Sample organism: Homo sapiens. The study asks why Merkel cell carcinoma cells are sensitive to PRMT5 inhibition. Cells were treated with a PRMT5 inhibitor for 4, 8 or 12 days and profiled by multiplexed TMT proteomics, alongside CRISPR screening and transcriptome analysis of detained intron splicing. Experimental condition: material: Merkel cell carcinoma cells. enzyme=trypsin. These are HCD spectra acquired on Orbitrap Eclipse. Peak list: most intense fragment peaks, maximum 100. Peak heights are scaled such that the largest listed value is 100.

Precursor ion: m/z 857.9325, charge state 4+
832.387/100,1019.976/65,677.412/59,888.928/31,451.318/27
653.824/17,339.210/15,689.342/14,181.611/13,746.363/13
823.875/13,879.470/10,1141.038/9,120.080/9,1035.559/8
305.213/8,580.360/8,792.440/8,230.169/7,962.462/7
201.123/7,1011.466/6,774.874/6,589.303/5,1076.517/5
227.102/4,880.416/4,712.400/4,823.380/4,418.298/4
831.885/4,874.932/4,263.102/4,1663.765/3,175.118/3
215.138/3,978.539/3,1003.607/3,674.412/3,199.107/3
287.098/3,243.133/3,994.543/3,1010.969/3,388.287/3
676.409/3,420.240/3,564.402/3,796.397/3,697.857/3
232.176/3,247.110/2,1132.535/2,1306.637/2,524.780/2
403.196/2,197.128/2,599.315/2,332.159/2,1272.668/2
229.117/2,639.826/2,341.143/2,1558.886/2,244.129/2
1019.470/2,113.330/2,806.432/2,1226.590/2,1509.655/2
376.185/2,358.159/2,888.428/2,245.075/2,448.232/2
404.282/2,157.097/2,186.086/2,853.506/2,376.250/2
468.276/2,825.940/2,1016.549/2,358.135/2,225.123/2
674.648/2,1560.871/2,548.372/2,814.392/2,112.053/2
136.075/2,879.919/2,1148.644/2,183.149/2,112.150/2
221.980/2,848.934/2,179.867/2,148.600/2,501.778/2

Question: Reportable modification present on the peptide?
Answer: Modified: yes (a TMTpro tag on the N-terminus and a TMTpro tag on K25).

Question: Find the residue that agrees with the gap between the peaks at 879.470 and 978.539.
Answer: The gap comes to 99.069. The residue that fits is valine (V), residue mass 99.068.

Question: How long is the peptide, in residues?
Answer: Length: 25 residues.

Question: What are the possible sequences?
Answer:
#1 [TMTpro]-SREEIEEEANGDIFDIEIGVSDPEK[TMTpro]	confident

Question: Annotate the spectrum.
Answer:
  451.318 y1
  580.360 y2
  677.412 y3
  339.210 y3++
  792.440 y4
  879.470 y5
  978.539 y6
  1035.559 y7
  1148.644 y8
  806.432 b4
  524.780 b6++
  589.303 b7++
  1306.637 b8
  653.824 b8++
  689.342 b9++
  746.363 b10++
  774.874 b11++
  1663.765 b12
  832.387 b12++
  888.928 b13++
  962.462 b14++
  1019.976 b15++
  1076.517 b16++
  1141.038 b17++
  823.380 b12-H2O++
  823.875 b12-NH3++
  879.919 b13-H2O++
  880.416 b13-NH3++
  1010.969 b15-H2O++
  1011.466 b15-NH3++
  1132.535 b17-NH3++
  157.097 int(GV)
  186.086 int(AN)
  199.107 int(PE-CO)
  201.123 int(DI-CO)
  215.138 int(EI-CO)
  225.123 int(EI-H2O)
  227.102 int(PE)
  229.117 int(DI)
  243.133 int(EI)
  244.129 int(GVS)
  263.102 int(FD)
  287.098 int(NGD)
  358.135 int(ANGD)
  358.159 int(DIE)
  376.185 int(DIF)
  120.080 immonium F
  305.213 whole tag

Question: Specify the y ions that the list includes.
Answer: y1, y2, y3, y4, y5, y6, y7 and y8.